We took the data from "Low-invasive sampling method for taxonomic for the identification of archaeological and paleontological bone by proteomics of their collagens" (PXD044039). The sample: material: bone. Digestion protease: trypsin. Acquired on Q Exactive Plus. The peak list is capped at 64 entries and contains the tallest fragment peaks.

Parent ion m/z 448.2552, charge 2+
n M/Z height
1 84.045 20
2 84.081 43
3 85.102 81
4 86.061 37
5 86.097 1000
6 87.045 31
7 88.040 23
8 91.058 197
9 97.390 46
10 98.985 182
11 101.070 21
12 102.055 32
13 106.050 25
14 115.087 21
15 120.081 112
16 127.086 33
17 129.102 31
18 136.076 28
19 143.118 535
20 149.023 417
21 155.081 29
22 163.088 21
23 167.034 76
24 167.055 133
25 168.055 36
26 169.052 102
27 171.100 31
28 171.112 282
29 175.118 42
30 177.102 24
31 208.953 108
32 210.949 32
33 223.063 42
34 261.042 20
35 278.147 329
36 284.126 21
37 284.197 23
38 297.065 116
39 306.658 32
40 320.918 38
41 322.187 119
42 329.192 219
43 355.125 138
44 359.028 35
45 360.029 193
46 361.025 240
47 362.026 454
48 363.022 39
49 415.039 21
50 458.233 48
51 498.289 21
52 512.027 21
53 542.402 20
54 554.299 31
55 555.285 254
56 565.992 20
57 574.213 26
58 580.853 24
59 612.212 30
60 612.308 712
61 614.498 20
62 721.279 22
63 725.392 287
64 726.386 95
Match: GLLGEPGPR [uncertain, 55%]; else GLLGPEGPR [outside chance, 35%]
The peaks leave doubt about the order of one residue pair.
Measured neutral mass: 894.496 Da
What each peak is (first sequence):
ion	m/z
y1	175.118
y3	329.192
y5	555.285
y5++	278.147
y6	612.308
y6++	306.658
y7	725.392
b2	171.112
b3	284.197
a2	143.118
PG-CO internal	127.086
PG internal	155.081
immonium E-H2O	84.045
immonium L/I	86.097
immonium E	102.055